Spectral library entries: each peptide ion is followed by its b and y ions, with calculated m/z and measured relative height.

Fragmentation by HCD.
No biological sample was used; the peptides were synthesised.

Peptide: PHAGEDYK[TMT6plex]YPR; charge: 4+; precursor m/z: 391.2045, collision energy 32
607.247 : 540 b6 / 564.288 : 150 b8 2+ /
535.795 : 330 y6 2+ / 492.220 : 130 b5 /
478.282 : 580 y5 2+ / 435.235 : 540 y3 /
396.750 : 1000 y4 2+ / 363.178 : 160 b4 /
306.156 : 140 b3 / 304.127 : 80 b6 2+ /
272.172 : 740 y2 / 246.614 : 60 b5 2+ /
235.119 : 1000 b2 / 182.092 : 20 b4 2+ /
175.119 : 640 y1 / 136.589 : 30 y2 2+

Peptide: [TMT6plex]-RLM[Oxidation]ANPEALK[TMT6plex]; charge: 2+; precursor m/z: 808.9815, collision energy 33
1241.687 : 114 b9 / 1231.692 : 86 y9 /
1128.603 : 86 b8 / 1057.566 : 171 b7 /
971.572 : 114 y7 / 900.535 : 114 y6 /
831.471 : 171 b5 / 786.492 : 571 y5 /
717.428 : 57 b4 / 646.391 : 57 b3 /
621.347 : 57 b9 2+ / 564.805 : 57 b8 2+ /
560.397 : 571 y3 / 499.355 : 86 b2 /
489.360 : 229 y2 / 386.271 : 371 b1 /
376.276 : 1000 y1

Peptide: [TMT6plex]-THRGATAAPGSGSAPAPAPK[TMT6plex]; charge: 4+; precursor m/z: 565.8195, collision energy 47
995.558 : 100 b8 / 967.577 : 100 y8 /
924.521 : 40 b7 / 809.508 : 20 y6 /
726.381 : 40 b14 2+ / 690.863 : 130 b13 2+ /
647.347 : 190 b12 2+ / 641.418 : 200 y4 /
633.356 : 30 y12 2+ / 618.836 : 80 b11 2+ /
575.320 : 180 b10 2+ / 546.809 : 40 b9 2+ /
544.366 : 100 y3 / 498.283 : 390 b8 2+ /
484.292 : 140 y8 2+ / 473.328 : 1000 y2 /
468.277 : 20 b2 / 462.764 : 150 b7 2+ /
427.246 : 40 b6 2+ / 376.276 : 240 y1 /
331.218 : 20 b1 / 321.213 : 40 y4 2+ /
312.693 : 10 b3 2+ / 272.686 : 20 y3 2+ /
237.168 : 180 y2 2+

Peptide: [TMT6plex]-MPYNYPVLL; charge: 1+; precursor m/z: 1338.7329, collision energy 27
1207.638 : 310 b8 / 1094.554 : 210 b7 /
995.486 : 40 b6 / 978.529 : 270 y8 /
898.433 : 1000 b5 / 735.370 : 400 b4 /
718.413 : 10 y6 / 621.327 : 120 b3 /
604.370 : 50 y5 / 458.263 : 30 b2 /
441.307 : 120 y4 / 361.211 : 290 b1 /
245.186 : 10 y2

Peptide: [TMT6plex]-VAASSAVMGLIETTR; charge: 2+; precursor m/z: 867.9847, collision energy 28
1406.731 : 710 y14 / 1358.755 : 170 b12 /
1335.694 : 310 y13 / 1264.657 : 310 y12 /
1229.713 : 110 b11 / 1177.625 : 160 y11 /
1116.628 : 170 b10 / 1090.593 : 160 y10 /
1019.555 : 170 y9 / 1003.544 : 130 b9 /
946.523 : 220 b8 / 920.487 : 270 y8 /
815.482 : 350 b7 / 789.446 : 210 y7 /
716.414 : 230 b6 / 645.377 : 210 b5 /
619.341 : 80 y5 / 558.345 : 190 b4 /
506.257 : 100 y4 / 471.313 : 460 b3 /
400.276 : 480 b2 / 377.214 : 280 y3 /
329.239 : 1000 b1 / 276.167 : 40 y2 /
175.119 : 250 y1

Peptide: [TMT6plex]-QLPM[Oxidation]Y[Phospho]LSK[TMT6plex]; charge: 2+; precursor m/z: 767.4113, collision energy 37
1063.510 : 30 y6 / 819.422 : 40 y4 /
576.392 : 60 y3 / 568.366 : 20 b3 /
532.258 : 40 y6 2+ / 471.313 : 600 b2 /
463.308 : 150 y2 / 376.276 : 170 y1 /
358.229 : 1000 b1

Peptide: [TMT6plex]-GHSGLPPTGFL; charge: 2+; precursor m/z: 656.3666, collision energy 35
1033.563 : 30 b9 / 976.541 : 10 b8 /
778.441 : 20 b6 / 681.388 : 1000 b5 /
631.345 : 490 y6 / 568.304 : 390 b4 /
534.292 : 100 y5 / 517.285 : 50 b9 2+ /
511.283 : 50 b3 / 488.774 : 30 b8 2+ /
438.250 : 30 b7 2+ / 424.251 : 70 b2 /
389.724 : 130 b6 2+ / 341.198 : 260 b5 2+ /
287.192 : 20 b1 / 279.170 : 50 y2 /
132.102 : 20 y1

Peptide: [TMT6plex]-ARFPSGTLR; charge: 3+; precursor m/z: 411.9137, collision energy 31
946.531 : 116 b7 / 777.425 : 253 y7 /
630.357 : 989 y6 / 533.304 : 947 y5 /
530.311 : 295 b8 2+ / 473.769 : 516 b7 2+ /
457.308 : 42 b2 / 446.272 : 526 y4 /
423.245 : 95 b6 2+ / 394.734 : 42 b5 2+ /
389.251 : 74 y3 / 315.682 : 200 y6 2+ /
302.692 : 74 b3 2+ / 301.207 : 53 b1 /
288.203 : 74 y2 / 229.158 : 600 b2 2+ /
175.119 : 1000 y1

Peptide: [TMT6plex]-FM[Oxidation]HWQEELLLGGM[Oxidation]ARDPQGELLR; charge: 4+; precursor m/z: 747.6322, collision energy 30
1164.094 : 39 y20 2+ / 1071.055 : 235 y19 2+ /
1007.025 : 451 y18 2+ / 942.504 : 294 y17 2+ /
927.489 : 39 y8 / 877.983 : 353 y16 2+ /
847.412 : 118 b4 / 821.441 : 529 y15 2+ /
815.418 : 39 b11 2+ / 812.462 : 431 y7 /
786.908 : 78 b10 2+ / 776.399 : 59 y20 3+ /
764.899 : 726 y14 2+ / 730.366 : 314 b9 2+ /
708.357 : 863 y13 2+ / 679.846 : 157 y12 2+ /
673.824 : 824 b8 2+ / 661.333 : 529 b3 /
617.282 : 1000 b7 2+ / 587.351 : 20 y5 /
577.817 : 20 y10 2+ / 552.760 : 333 b6 2+ /
524.274 : 59 b2 / 488.239 : 412 b5 2+ /
424.210 : 235 b4 2+ / 401.287 : 39 y3 /
331.170 : 118 b3 2+ / 175.119 : 78 y1

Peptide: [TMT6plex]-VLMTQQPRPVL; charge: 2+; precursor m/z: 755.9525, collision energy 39
1183.682 : 370 b8 / 1182.666 : 770 y10 /
1069.582 : 390 y9 / 938.542 : 300 y8 /
930.528 : 490 b6 / 802.469 : 350 b5 /
690.405 : 200 b10 2+ / 674.411 : 290 b4 /
592.345 : 390 b8 2+ / 581.377 : 270 y5 /
573.363 : 340 b3 / 442.323 : 560 b2 /
329.239 : 1000 b1 / 328.223 : 270 y3 /
231.170 : 170 y2

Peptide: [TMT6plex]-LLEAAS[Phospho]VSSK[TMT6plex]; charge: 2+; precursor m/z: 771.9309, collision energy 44
727.455 : 110 b5 / 656.418 : 210 b4 /
649.408 : 70 y4 / 585.381 : 580 b3 /
550.340 : 230 y3 / 463.308 : 190 y2 /
456.338 : 430 b2 / 376.276 : 370 y1 /
343.254 : 1000 b1

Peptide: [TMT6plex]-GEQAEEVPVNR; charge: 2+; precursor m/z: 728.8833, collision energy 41
1170.575 : 50 y10 / 1168.605 : 20 b9 /
1069.536 : 20 b8 / 1041.532 : 120 y9 /
972.484 : 410 b7 / 913.474 : 120 y8 /
873.415 : 1000 b6 / 842.437 : 90 y7 /
744.373 : 410 b5 / 713.394 : 140 y6 /
615.330 : 260 b4 / 584.352 : 360 y5 /
544.293 : 250 b3 / 485.283 : 400 y4 /
416.234 : 270 b2 / 289.162 : 80 y2 /
287.192 : 110 b1 / 175.119 : 440 y1